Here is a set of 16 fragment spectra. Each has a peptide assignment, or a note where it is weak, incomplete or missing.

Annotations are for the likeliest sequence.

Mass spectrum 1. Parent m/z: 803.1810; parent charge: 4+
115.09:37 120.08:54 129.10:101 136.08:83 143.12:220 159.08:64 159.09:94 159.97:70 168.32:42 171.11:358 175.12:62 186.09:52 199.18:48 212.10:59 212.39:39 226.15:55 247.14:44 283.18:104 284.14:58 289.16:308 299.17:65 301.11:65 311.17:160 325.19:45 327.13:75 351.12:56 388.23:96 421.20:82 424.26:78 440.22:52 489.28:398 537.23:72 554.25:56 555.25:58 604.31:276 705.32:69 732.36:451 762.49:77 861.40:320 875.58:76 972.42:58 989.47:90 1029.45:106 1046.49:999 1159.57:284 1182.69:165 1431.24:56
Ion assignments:
| m/z | ion |
|---|---|
| 175.12 | y1 |
| 289.16 | y3 |
| 388.23 | y4 |
| 489.28 | y5 |
| 604.31 | y6 |
| 732.36 | y7 |
| 861.40 | y8 |
| 989.47 | y9 |
| 1046.49 | y10 |
| 1159.57 | y11 |
| 171.11 | b2 |
| 972.42 | y9-NH3 |
| 1029.45 | y10-NH3 |
| 311.17 | b4-H2O |
| 440.22 | b5-H2O |
| 554.25 | b6-H2O |
| 555.25 | b6-NH3 |
| 143.12 | a2 |
| 159.08 | int. GT |
| 186.09 | int. GQ |
| 212.10 | int. PGG |
| 226.15 | int. KP |
| 283.18 | int. KPG |
| 284.14 | int. PW |
| 299.17 | int. NLA |
| 301.11 | int. GEN |
| 421.20 | int. PWH |
| 424.26 | int. PGGVL |
| 159.09 | immonium W |
First choice: LGTGENLAPWHPIKPGGVLILGQEQDTVGGR
Probability correct: 90%
Mods: none
Precursor error: -1.4 ppm
Share of listed intensity explained: 81%
Bonds covered: 11 of 30

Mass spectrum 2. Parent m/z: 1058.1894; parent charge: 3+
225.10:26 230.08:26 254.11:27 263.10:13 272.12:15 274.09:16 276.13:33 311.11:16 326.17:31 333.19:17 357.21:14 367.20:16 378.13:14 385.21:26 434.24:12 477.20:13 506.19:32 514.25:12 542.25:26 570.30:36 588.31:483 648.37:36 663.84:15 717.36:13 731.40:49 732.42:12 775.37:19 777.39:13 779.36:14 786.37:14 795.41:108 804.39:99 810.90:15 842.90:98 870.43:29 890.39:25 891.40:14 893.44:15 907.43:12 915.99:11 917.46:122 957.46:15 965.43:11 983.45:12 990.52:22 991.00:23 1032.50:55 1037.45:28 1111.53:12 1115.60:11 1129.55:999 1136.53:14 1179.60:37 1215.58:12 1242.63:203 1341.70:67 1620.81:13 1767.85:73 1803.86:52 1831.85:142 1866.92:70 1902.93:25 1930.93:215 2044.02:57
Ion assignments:
| m/z | ion |
|---|---|
| 333.19 | y2 |
| 434.24 | y3 |
| 588.31 | y5 |
| 717.36 | y6 |
| 804.39 | y7 |
| 917.46 | y8 |
| 1032.50 | y9 |
| 1129.55 | y10 |
| 1242.63 | y11 |
| 1341.70 | y12 |
| 648.37 | b5 |
| 795.41 | b6 |
| 1179.60 | b10 |
| 663.84 | b11(2+) |
| 842.90 | b14(2+) |
| 1831.85 | b15 |
| 1930.93 | b16 |
| 2044.02 | b17 |
| 570.30 | y5-H2O |
| 786.37 | y7-H2O |
| 1111.53 | y10-H2O |
| 731.40 | b6-CH4SO |
| 777.39 | b6-H2O |
| 1767.85 | b15-CH4SO |
| 907.43 | b15-H2O(2+) |
| 1866.92 | b16-CH4SO |
| 957.46 | b16-NH3(2+) |
| 1803.86 | a15 |
| 1902.93 | a16 |
| 254.11 | int. PSS-H2O |
| 263.10 | int. DF |
| 272.12 | int. PSS |
| 276.13 | int. FQ |
| 311.11 | int. YM[Oxidation] |
| 326.17 | int. IPD |
| 357.21 | int. KEV |
| 378.13 | int. DDF |
| 385.21 | int. PSSI |
| 477.20 | int. DDFV |
| 506.19 | int. FQDD |
| 542.25 | int. PDISE |
First choice: KKEVYM[Oxidation]PSSIFQDDFVIPDISEPGTWK
Probability correct: 99%
Mods: oxidation on M6
Precursor error: -0.3 ppm
Share of listed intensity explained: 90%
Bonds covered: 15 of 26

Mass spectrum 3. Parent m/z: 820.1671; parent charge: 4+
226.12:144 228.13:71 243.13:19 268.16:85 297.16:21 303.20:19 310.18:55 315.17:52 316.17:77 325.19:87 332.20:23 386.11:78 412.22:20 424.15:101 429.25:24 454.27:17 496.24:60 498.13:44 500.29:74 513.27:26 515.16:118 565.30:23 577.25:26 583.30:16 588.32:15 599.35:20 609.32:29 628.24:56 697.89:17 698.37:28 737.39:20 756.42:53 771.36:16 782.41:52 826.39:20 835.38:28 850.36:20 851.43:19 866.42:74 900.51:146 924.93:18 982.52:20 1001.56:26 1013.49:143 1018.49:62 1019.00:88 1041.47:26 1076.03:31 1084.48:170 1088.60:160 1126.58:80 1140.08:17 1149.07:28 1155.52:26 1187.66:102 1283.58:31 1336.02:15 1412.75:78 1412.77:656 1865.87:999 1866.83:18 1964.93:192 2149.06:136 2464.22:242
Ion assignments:
| m/z | ion |
|---|---|
| 577.25 | y5 |
| 850.36 | y7 |
| 1084.48 | y9 |
| 1155.52 | y10 |
| 1283.58 | y11 |
| 835.38 | y14(2+) |
| 1865.87 | y16 |
| 1964.93 | y17 |
| 1018.49 | y18(2+) |
| 2149.06 | y19 |
| 2464.22 | y22 |
| 982.52 | b10 |
| 1412.77 | b14 |
| 924.93 | y16-NH3(2+) |
| 268.16 | b3-H2O |
| 1088.60 | b21-H2O(2+) |
| 228.13 | int. VQ |
| 243.13 | int. LE |
| 297.16 | int. QAP |
| 315.17 | int. SVQ |
| 316.17 | int. PAF |
| 332.20 | int. AFL |
| 429.25 | int. PAFL |
| 500.29 | int. PAFLA |
| 599.35 | int. PAFLAV |
First choice: VSVQLEASPAFLAVPVEKEQAPHC[Carbamidomethyl]IC[Carbamidomethyl]ANGR
Probability correct: 90%
Mods: carbamidomethylation on C24 and carbamidomethylation on C26
Precursor error: +0.3 ppm
Share of listed intensity explained: 62%
Bonds covered: 12 of 29

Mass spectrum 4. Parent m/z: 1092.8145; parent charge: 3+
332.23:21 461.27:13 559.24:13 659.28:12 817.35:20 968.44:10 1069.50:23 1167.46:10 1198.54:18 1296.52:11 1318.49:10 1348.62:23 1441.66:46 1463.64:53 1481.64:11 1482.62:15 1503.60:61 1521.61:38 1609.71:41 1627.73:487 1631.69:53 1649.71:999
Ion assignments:
| m/z | ion |
|---|---|
| 1627.73 | y15 |
| 1649.71 | b13 |
| 1609.71 | y15-H2O |
| 1441.66 | y25-NH3(2+) |
| 1631.69 | b13-H2O |
First choice: [Gln->pyro-Glu]-QHEEPESFFTWFTDHSDAGADELEEVIK
Probability correct: 60%
Lower-ranked matches: something else [40%]

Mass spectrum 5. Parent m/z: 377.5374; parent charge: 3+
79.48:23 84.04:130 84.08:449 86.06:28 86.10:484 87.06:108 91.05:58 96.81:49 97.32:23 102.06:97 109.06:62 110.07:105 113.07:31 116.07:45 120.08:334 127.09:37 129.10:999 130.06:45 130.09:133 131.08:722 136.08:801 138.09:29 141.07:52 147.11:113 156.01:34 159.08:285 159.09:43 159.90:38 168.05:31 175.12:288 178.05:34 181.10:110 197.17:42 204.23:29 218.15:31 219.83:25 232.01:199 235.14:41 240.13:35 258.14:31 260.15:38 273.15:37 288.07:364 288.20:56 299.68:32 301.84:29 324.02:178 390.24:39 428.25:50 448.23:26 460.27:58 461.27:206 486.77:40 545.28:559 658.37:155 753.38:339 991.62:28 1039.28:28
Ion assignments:
| m/z | ion |
|---|---|
| 175.12 | y1 |
| 288.20 | y2 |
| 448.23 | y3 |
| 545.28 | y4 |
| 273.15 | y4(2+) |
| 658.37 | y5 |
| 486.77 | y8(2+) |
| 159.08 | b2 |
| 141.07 | b2-H2O |
| 131.08 | a2 |
| 428.25 | int. GEKL |
| 84.04 | immonium E-H2O |
| 84.08 | immonium K-NH3 |
| 86.10 | immonium L/I |
| 102.06 | immonium E |
First choice: SAGEKLPC[Carbamidomethyl]LR
Probability correct: 99%
Mods: carbamidomethylation on C8
Precursor error: -0.9 ppm
Share of listed intensity explained: 40%
Bonds covered: 6 of 9

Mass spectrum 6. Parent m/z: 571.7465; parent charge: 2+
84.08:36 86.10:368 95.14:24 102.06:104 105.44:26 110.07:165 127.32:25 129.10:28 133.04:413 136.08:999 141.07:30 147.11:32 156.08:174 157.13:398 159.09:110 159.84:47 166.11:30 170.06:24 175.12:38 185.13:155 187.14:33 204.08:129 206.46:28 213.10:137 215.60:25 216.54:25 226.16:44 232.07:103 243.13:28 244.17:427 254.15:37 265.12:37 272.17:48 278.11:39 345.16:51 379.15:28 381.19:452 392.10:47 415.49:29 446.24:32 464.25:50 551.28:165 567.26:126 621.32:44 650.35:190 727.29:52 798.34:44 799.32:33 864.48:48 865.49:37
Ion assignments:
| m/z | ion |
|---|---|
| 156.08 | y1 |
| 213.10 | y2 |
| 381.19 | y4 |
| 567.26 | y5 |
| 727.29 | y6 |
| 798.34 | y7 |
| 185.13 | b2 |
| 345.16 | b3 |
| 157.13 | a2 |
| 392.10 | int. C[Carbamidomethyl]AC[Carbamidomethyl] |
| 86.10 | immonium L/I |
| 110.07 | immonium H |
| 133.04 | immonium C(cam) |
| 159.09 | immonium W |
First choice: ALC[Carbamidomethyl]AC[Carbamidomethyl]WPAGH
Probability correct: 99%
Mods: carbamidomethylation on C3 and carbamidomethylation on C5
Precursor error: -1.1 ppm
Share of listed intensity explained: 46%
Bonds covered: 7 of 9

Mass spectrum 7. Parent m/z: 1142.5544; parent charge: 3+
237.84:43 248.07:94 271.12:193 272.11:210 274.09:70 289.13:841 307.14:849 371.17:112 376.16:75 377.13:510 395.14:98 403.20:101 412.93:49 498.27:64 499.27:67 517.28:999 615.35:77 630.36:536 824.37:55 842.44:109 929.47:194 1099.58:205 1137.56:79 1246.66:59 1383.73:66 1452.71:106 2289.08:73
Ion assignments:
| m/z | ion |
|---|---|
| 307.14 | y2 |
| 517.28 | y4 |
| 630.36 | y5 |
| 842.44 | y7 |
| 929.47 | y8 |
| 1099.58 | y10 |
| 1246.66 | y11 |
| 1383.73 | y12 |
| 2289.08 | y20 |
| 395.14 | b3 |
| 824.37 | b7 |
| 1137.56 | b10 |
| 289.13 | y2-H2O |
| 403.20 | y3-NH3 |
| 377.13 | b3-H2O |
| 248.07 | int. SC[Carbamidomethyl] |
| 371.17 | int. PIC[Carbamidomethyl] |
| 376.16 | int. SC[Carbamidomethyl]K |
| 615.35 | int. PGFTIV |
First choice: FSC[Carbamidomethyl]KPGFTIVGPNSVQC[Carbamidomethyl]YHFGLSPDLPIC[Carbamidomethyl]K
Probability correct: 90%
Mods: carbamidomethylation on C3, carbamidomethylation on C17 and carbamidomethylation on C29
Precursor error: +0.2 ppm
Share of listed intensity explained: 87%
Bonds covered: 11 of 29

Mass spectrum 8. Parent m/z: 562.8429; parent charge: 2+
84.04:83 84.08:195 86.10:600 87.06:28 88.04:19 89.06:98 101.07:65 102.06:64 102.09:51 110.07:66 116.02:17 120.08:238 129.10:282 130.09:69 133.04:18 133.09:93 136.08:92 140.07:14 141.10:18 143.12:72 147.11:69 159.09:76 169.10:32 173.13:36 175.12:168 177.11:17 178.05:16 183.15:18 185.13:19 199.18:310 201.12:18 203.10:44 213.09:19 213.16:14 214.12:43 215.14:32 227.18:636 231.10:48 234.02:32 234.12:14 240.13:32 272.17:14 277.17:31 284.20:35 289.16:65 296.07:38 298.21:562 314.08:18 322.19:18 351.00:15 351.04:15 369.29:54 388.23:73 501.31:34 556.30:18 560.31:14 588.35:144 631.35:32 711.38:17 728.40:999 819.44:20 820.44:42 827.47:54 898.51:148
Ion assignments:
| m/z | ion |
|---|---|
| 175.12 | y1 |
| 560.31 | y5 |
| 631.35 | y6 |
| 728.40 | y7 |
| 827.47 | y8 |
| 898.51 | y9 |
| 227.18 | b2 |
| 298.21 | b3 |
| 711.38 | y7-NH3 |
| 199.18 | a2 |
| 141.10 | int. PA-CO |
| 169.10 | int. PA |
| 173.13 | int. TV-CO |
| 185.13 | int. LA |
| 201.12 | int. TV |
| 240.13 | int. PAA |
| 284.20 | int. LAV |
| 86.10 | immonium L/I |
| 87.06 | immonium N |
First choice: LLAVPAANTVR
Probability correct: 98%
Mods: none
Precursor error: -0.1 ppm
Share of listed intensity explained: 59%
Bonds covered: 6 of 10

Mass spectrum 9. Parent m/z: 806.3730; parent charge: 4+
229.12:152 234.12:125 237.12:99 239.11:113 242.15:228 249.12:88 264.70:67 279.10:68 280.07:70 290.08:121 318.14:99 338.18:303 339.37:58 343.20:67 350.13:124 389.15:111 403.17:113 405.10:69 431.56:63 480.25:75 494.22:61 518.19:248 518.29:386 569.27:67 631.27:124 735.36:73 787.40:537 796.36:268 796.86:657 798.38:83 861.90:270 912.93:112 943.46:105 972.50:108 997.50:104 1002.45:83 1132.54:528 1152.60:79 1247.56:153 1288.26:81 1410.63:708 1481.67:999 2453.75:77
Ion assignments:
| m/z | ion |
|---|---|
| 518.29 | y5 |
| 787.40 | y8 |
| 972.50 | y10 |
| 1132.54 | y11 |
| 1247.56 | y12 |
| 1410.63 | y13 |
| 1481.67 | y14 |
| 861.90 | y16(2+) |
| 229.12 | b2 |
| 389.15 | b3 |
| 518.19 | b4 |
| 631.27 | b5 |
| 1002.45 | b8 |
| 343.20 | y3-NH3 |
| 796.36 | y15-H2O(2+) |
| 796.86 | y15-NH3(2+) |
| 798.38 | b13-H2O(2+) |
| 242.15 | int. LQ |
| 249.12 | int. FT |
| 279.10 | int. DY |
| 290.08 | int. C[Carbamidomethyl]E |
| 350.13 | int. AYD |
| 403.17 | int. C[Carbamidomethyl]GKG |
| 494.22 | int. KDYS |
First choice: LDC[Carbamidomethyl]ELQKDYSFTIQAYDC[Carbamidomethyl]GKGPDGTNVK
Probability correct: 90%
Mods: carbamidomethylation on C3 and carbamidomethylation on C18
Precursor error: -0.5 ppm
Share of listed intensity explained: 77%
Bonds covered: 13 of 27

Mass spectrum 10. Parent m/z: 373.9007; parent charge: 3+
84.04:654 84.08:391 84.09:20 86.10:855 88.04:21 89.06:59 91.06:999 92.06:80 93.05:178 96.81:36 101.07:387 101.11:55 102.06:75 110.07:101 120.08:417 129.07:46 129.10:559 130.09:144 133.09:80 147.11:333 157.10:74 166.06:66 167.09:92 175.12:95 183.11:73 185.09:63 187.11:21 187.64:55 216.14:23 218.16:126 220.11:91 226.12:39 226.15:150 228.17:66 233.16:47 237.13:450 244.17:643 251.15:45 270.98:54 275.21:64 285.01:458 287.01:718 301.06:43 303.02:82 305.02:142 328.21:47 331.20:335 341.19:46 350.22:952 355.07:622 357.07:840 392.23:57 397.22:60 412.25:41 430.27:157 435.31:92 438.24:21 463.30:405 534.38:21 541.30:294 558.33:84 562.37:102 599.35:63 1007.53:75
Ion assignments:
| m/z | ion |
|---|---|
| 147.11 | y1 |
| 244.17 | y2 |
| 331.20 | y3 |
| 430.27 | y4 |
| 558.33 | y5 |
| 237.13 | b2 |
| 350.22 | b3 |
| 463.30 | b4 |
| 562.37 | b5 |
| 129.10 | y1-H2O |
| 130.09 | y1-NH3 |
| 226.15 | y2-H2O |
| 157.10 | y3-H2O(2+) |
| 412.25 | y4-H2O |
| 541.30 | y5-NH3 |
| 435.31 | a4 |
| 534.38 | a5 |
| 84.04 | immonium Q-NH3 |
| 84.08 | immonium K-NH3 |
| 86.10 | immonium L/I |
| 101.07 | immonium Q |
| 101.11 | immonium K |
| 110.07 | immonium H |
First choice: VHLIVQVSPK
Probability correct: 99%
Mods: none
Precursor error: -0.8 ppm
Share of listed intensity explained: 54%
Bonds covered: 8 of 9

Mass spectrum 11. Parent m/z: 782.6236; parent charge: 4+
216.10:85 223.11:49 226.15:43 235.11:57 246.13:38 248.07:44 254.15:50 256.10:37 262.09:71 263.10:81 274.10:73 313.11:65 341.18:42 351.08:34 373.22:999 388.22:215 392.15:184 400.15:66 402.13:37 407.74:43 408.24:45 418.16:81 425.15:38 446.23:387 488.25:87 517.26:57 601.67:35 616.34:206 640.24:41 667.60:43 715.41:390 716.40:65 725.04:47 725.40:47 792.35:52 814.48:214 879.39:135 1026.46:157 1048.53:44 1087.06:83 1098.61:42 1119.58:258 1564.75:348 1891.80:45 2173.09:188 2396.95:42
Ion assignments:
| m/z | ion |
|---|---|
| 373.22 | y3 |
| 488.25 | y4 |
| 616.34 | y5 |
| 715.41 | y6 |
| 814.48 | y7 |
| 407.74 | y7(2+) |
| 1098.61 | y10 |
| 2173.09 | y21 |
| 1087.06 | y21(2+) |
| 725.04 | y21(3+) |
| 274.10 | b3 |
| 418.16 | b5 |
| 256.10 | b3-H2O |
| 313.11 | b4-H2O |
| 400.15 | b5-H2O |
| 216.10 | int. TN |
| 262.09 | int. TC[Carbamidomethyl] |
| 341.18 | int. KDP |
| 408.24 | y7(2+)+i |
First choice: SDAGSYTC[Carbamidomethyl]IATNHFGTASSTGNLVVKDPTR
Probability correct: 90%
Mods: carbamidomethylation on C8
Precursor error: -0.7 ppm
Share of listed intensity explained: 52%
Bonds covered: 9 of 29

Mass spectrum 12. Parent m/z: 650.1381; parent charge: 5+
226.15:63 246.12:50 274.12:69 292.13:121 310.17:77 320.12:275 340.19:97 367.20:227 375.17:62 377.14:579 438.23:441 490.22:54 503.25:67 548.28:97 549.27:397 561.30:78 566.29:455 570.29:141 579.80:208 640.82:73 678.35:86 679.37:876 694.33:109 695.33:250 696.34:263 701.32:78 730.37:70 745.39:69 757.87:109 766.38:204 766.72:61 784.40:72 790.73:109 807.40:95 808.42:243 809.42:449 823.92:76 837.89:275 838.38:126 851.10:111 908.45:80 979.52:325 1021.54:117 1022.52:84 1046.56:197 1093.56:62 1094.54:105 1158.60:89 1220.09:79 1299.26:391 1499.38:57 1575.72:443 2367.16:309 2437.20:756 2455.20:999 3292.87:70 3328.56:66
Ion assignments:
| m/z | ion |
|---|---|
| 310.17 | y2 |
| 367.20 | y3 |
| 438.23 | y4 |
| 566.29 | y5 |
| 679.37 | y6 |
| 340.19 | y6(2+) |
| 226.15 | b2 |
| 745.39 | b7 |
| 908.45 | b8 |
| 1021.54 | b9 |
| 1158.60 | b10 |
| 579.80 | b10(2+) |
| 757.87 | b13(2+) |
| 766.38 | b20(3+) |
| 2455.20 | b22 |
| 549.27 | y5-NH3 |
| 2437.20 | b22-H2O |
| 246.12 | int. C[Carbamidomethyl]L-CO |
| 274.12 | int. C[Carbamidomethyl]L |
| 292.13 | int. AGY |
First choice: KPVAFSDYIHPVC[Carbamidomethyl]LPDRETAASLLQAGYK
Probability correct: 90%
Mods: carbamidomethylation on C13
Precursor error: -0.1 ppm
Share of listed intensity explained: 47%
Bonds covered: 13 of 28

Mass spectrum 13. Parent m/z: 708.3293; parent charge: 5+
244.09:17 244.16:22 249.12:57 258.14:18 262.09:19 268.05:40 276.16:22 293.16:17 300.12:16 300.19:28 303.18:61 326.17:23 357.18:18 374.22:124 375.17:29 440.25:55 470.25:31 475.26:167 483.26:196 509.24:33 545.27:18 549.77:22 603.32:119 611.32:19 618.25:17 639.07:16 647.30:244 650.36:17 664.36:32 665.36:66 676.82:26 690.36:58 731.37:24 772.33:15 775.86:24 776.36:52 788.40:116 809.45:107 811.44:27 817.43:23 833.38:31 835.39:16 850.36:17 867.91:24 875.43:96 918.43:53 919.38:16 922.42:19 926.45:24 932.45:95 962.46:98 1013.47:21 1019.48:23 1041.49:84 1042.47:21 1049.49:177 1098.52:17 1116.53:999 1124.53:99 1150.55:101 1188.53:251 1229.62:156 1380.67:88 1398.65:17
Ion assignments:
| m/z | ion |
|---|---|
| 303.18 | y2 |
| 374.22 | y3 |
| 475.26 | y4 |
| 603.32 | y5 |
| 731.37 | y6 |
| 788.40 | y7 |
| 875.43 | y8 |
| 962.46 | y9 |
| 1049.49 | y10 |
| 1150.55 | y11 |
| 1398.65 | y13 |
| 357.18 | b4 |
| 618.25 | b6 |
| 772.33 | b8 |
| 293.16 | y5-H2O(2+) |
| 1380.67 | y13-H2O |
| 244.09 | int. DAG |
First choice: ADIGC[Carbamidomethyl]TPGSGKDYAGVFSDAGLTFTSSSGQQTAQR
Probability correct: 90%
Mods: carbamidomethylation on C5
Precursor error: -0.4 ppm
Share of listed intensity explained: 28%
Bonds covered: 14 of 34

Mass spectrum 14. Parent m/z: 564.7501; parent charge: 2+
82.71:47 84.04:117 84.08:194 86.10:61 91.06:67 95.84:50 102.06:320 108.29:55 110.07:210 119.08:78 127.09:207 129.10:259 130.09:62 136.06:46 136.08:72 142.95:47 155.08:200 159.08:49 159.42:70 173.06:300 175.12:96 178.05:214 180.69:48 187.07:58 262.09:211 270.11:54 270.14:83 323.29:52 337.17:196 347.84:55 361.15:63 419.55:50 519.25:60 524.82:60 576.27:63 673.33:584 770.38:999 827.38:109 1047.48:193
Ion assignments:
| m/z | ion |
|---|---|
| 175.12 | y1 |
| 519.25 | y5 |
| 576.27 | y6 |
| 673.33 | y7 |
| 337.17 | y7(2+) |
| 770.38 | y8 |
| 173.06 | b2 |
| 127.09 | int. GP-CO |
| 155.08 | int. GP |
| 159.08 | int. EG-CO |
| 187.07 | int. EG |
| 84.04 | immonium E-H2O |
| 102.06 | immonium E |
First choice: GDEGPPGSEGAR
Probability correct: 99%
Mods: none
Precursor error: +1.2 ppm
Share of listed intensity explained: 56%
Bonds covered: 6 of 11

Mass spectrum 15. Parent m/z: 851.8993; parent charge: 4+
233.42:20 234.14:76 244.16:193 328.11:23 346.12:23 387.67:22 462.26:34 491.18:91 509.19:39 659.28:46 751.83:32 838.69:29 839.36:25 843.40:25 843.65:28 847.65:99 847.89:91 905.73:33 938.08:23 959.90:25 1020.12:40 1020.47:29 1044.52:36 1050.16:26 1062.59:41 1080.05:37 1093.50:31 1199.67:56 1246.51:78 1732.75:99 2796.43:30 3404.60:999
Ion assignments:
| m/z | ion |
|---|---|
| 234.14 | y2 |
| 462.26 | y4 |
| 1062.59 | y10 |
| 1199.67 | y11 |
| 1044.52 | y20(2+) |
| 1080.05 | y21(2+) |
| 1246.51 | b10 |
| 659.28 | b11(2+) |
| 751.83 | b13(2+) |
| 1732.75 | b15 |
| 959.90 | b17(2+) |
| 1020.12 | b28(3+) |
| 847.65 | precursor-NH3(4+) |
First choice: KEDEGVYQC[Carbamidomethyl]HAANMVGEAESHSTVTVLDLSK
Probability correct: 90%
Mods: carbamidomethylation on C9
Precursor error: +0.6 ppm
Share of listed intensity explained: 28%
Bonds covered: 10 of 30

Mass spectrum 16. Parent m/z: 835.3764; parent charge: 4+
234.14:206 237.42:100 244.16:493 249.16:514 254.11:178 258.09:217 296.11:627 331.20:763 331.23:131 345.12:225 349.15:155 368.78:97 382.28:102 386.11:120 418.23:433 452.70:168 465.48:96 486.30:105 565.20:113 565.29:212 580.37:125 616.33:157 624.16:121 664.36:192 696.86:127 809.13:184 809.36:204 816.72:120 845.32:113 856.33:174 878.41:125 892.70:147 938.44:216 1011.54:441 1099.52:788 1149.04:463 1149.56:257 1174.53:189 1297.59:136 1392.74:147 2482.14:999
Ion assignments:
| m/z | ion |
|---|---|
| 234.14 | y2 |
| 331.20 | y3 |
| 418.23 | y4 |
| 565.29 | y5 |
| 664.36 | y6 |
| 1011.54 | y9 |
| 1099.52 | y19(2+) |
| 1149.04 | y20(2+) |
| 345.12 | b3 |
| 565.20 | b5 |
| 856.33 | b7 |
| 616.33 | y11-H2O(2+) |
| 1297.59 | y22-NH3(2+) |
| 258.09 | int. PC[Carbamidomethyl] |
| 349.15 | int. GYQ |
First choice: SPC[Carbamidomethyl]YGYQWVSEEHEEAHHTAYLVFSPSK
Probability correct: 90%
Mods: carbamidomethylation on C3
Precursor error: -0.3 ppm
Share of listed intensity explained: 45%
Bonds covered: 11 of 27

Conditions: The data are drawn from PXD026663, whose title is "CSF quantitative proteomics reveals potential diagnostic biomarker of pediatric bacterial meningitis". This one is from Homo sapiens. Label-free proteomics of cerebrospinal fluid from children with bacterial meningitis, viral meningitis and non-infected hospital controls. The aim is to find proteins that distinguish bacterial meningitis from the other groups as diagnostic biomarkers. Proteins were proteolysed with trypsin. The instrument was Q Exactive. Note that fragments of known charge are reported as if singly charged.